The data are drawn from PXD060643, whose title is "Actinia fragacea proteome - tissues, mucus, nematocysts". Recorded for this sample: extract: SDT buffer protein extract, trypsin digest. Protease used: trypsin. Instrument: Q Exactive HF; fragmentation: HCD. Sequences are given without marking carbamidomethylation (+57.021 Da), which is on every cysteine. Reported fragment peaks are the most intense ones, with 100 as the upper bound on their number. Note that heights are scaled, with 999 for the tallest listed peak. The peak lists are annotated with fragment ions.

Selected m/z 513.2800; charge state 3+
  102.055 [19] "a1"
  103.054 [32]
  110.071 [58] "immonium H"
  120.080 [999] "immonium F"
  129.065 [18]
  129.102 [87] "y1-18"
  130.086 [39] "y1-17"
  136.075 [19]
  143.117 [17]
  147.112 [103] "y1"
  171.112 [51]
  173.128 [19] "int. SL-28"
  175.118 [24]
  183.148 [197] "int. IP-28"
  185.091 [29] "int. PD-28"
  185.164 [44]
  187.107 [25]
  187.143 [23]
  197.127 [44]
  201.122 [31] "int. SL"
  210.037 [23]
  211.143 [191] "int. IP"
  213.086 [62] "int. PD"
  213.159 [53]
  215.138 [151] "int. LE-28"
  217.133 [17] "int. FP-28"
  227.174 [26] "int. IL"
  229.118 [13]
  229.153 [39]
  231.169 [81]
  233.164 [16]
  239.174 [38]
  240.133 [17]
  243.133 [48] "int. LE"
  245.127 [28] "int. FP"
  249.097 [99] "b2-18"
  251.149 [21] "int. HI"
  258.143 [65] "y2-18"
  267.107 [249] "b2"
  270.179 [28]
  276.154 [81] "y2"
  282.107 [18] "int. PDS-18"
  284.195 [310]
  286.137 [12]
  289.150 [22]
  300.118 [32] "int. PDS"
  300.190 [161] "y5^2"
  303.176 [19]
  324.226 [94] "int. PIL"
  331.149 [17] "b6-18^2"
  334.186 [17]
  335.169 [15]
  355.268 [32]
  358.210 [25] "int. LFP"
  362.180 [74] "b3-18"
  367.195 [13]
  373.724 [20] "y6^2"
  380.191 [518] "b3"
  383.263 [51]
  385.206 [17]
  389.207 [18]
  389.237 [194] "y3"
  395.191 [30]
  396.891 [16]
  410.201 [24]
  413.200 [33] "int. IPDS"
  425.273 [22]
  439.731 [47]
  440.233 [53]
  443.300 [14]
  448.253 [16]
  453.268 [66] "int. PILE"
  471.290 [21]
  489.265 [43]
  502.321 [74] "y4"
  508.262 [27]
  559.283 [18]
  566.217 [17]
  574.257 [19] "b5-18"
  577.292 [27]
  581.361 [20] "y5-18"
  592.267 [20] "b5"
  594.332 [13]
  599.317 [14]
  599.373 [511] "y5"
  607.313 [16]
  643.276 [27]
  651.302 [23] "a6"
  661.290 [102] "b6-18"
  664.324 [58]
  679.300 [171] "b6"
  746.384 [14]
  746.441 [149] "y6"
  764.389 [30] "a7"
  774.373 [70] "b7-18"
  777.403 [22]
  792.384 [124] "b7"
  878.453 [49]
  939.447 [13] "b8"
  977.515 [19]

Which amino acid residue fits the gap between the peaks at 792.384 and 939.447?
gap=147.063; residue=phenylalanine (F); residue mass=147.068

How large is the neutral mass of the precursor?
A neutral mass of 1536.818 Da follows from (m/z − 1.00728) × 3.

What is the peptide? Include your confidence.
EHIPDSLFPILEK [99%]

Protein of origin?
Uncharacterized protein LOC116290211 (LOC116290211, A0A6P8H9E5, Actinia tenebrosa), residues 58 to 70.